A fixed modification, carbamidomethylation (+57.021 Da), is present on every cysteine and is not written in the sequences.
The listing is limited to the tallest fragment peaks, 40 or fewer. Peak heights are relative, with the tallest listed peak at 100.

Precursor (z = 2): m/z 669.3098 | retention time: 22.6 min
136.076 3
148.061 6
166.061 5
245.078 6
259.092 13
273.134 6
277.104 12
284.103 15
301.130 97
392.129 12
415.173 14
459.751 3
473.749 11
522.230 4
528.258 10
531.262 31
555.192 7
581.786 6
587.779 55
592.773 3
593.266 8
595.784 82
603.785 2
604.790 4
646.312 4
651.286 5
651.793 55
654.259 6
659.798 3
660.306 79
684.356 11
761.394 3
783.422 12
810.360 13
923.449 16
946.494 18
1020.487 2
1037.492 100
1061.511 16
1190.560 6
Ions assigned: 148.061 y1 +E | 277.104 y2 +E | 392.129 y3 +D | 555.192 y4 +Y | 654.259 y5 +V | 810.360 y6 +R | 923.449 y7 +I | 1037.492 y8 +N | 587.779 y9++ +H | 301.130 b2 +YH | 415.173 b3 +N | 528.258 b4 +I | 684.356 b5 +R | 783.422 b6 +V | 946.494 b7 +Y | 473.749 b7++ | 1061.511 b8 +D | 531.262 b8++ | 1190.560 b9 +E | 595.784 b9++ | 259.092 y2-H2O | 273.134 a2 | 660.306 precursor-H2O++ | 245.078 internal DE | 136.076 Y immonium
Proposed peptide: YHNIRVYDEE
Conf.: secure
Mods: none; Calculated mass: 1336.6048 Da; Share of listed intensity explained: 84%; Observed mass: 1336.605 Da

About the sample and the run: Sample conditions: run type: standard. These are HCD spectra. The peptides are synthetic standards.